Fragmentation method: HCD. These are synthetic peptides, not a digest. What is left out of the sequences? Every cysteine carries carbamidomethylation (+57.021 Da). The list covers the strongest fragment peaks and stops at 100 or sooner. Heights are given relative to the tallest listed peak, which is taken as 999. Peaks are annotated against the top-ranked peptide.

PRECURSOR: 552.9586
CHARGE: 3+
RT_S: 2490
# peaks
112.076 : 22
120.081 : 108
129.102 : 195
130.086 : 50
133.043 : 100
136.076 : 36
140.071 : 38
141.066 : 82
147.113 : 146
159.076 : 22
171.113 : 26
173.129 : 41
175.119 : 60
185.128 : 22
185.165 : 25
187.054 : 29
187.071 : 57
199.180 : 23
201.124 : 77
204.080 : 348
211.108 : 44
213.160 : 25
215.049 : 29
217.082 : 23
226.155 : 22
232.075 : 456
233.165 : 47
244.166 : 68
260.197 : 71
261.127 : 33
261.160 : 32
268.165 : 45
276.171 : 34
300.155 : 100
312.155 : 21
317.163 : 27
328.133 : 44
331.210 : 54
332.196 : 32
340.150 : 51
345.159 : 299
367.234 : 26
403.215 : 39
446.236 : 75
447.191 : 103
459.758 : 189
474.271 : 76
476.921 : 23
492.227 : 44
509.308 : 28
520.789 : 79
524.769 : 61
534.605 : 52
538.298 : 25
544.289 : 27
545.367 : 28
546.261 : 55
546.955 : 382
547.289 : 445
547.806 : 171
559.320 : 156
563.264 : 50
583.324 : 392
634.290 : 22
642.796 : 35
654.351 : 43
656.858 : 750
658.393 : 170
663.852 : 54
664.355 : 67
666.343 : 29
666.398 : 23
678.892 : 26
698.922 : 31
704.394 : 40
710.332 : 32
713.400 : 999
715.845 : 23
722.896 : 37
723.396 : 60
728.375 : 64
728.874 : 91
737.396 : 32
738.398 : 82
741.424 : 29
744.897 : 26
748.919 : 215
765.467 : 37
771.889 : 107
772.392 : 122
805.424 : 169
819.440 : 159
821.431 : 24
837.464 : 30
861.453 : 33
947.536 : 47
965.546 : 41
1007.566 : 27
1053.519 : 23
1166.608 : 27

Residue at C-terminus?
Residue: lysine (K).

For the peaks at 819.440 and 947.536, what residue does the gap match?
The spacing of 128.096 matches lysine (K), whose residue mass is 128.095.

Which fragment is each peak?
147.113 y(1), 260.197 y(2), 545.367 y(5), 819.440 y(7), 947.536 y(8), 474.271 y(8)++, 547.806 y(9)++, 583.324 y(10)++, 656.858 y(11)++, 713.400 y(12)++, 748.919 y(13)++, 232.075 b(2), 345.159 b(3), 492.227 b(4), 563.264 b(5), 710.332 b(6), 642.796 b(11)++, 129.102 y(1)-H2O, 130.086 y(1)-NH3, 704.394 y(12)-H2O++, 634.290 b(11)-NH3++, 133.043 a(1), 204.080 a(2), 317.163 a(3), 546.955 precursor-H2O+++, 547.289 precursor-NH3+++, 185.128 AL internal, 233.165 LF-CO internal, 261.160 LF internal, 276.171 FK internal, 332.196 ALF internal, 120.081 immonium F

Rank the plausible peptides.
CALFAFKCNTALIK
Confidence: very high, 99%

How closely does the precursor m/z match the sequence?
With a calculated m/z of 552.9582, the error comes to +0.7 ppm.

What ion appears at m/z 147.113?
Assignment for m/z 147.113: y(1), i.e. the last residue (K), charge 1+.

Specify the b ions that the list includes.
b2, b3, b4, b5, b6 and b11.

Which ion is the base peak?
At m/z 713.400 the ion is y(12)++, which denotes the last 12 residues (LFAFKCNTALIK), charge 2+.